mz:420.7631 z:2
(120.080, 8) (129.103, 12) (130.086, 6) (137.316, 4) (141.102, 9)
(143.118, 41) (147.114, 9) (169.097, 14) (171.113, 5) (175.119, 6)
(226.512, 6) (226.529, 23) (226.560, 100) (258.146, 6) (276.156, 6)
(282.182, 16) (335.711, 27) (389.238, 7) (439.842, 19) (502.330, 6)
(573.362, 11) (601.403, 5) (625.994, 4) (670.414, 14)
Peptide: GLPALLEK
Confidence: 0.99
Lower-ranked matches: none close
PTMs: none
Theoretical neutral mass: 839.5117 Da
Cleavages seen: 6 of 7
Neutral mass: 839.512 Da
Marked peaks: {"147.114": "y1", "276.156": "y2", "389.238": "y3", "502.330": "y4", "573.362": "y5", "670.414": "y6", "335.711": "y6^2+", "171.113": "b2", "129.103": "y1-H2O", "130.086": "y1-NH3", "258.146": "y2-H2O", "143.118": "a2", "282.182": "internal LPA"}

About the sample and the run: The sample material stems from Fomitopsis pinicola. The peptides come from proteins digested with trypsin. Instrument = Orbitrap Exploris 480.